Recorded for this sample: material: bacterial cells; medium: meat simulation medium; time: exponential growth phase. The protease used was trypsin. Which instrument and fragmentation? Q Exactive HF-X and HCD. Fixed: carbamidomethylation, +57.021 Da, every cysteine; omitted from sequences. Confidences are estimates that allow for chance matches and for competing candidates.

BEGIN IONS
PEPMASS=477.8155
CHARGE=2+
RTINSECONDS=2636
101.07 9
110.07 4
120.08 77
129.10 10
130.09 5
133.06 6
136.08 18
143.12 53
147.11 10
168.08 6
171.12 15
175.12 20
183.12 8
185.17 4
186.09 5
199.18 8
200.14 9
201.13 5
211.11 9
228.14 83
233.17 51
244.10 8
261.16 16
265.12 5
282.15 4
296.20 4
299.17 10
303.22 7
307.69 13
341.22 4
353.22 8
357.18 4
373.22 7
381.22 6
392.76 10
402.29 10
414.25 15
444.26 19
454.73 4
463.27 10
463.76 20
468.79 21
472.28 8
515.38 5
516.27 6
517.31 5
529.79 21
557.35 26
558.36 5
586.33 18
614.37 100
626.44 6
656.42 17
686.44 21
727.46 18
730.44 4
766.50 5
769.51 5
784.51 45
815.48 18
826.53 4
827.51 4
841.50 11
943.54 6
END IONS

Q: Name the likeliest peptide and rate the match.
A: GLGTIRPLK [90%]

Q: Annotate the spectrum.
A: b3 228.14, a2 143.12, y7 784.51, b2 171.12, y7(2+) 392.76, y1 147.11, y1-18 129.10, a3 200.14, y5 626.44, y7-18 766.50, y1-17 130.09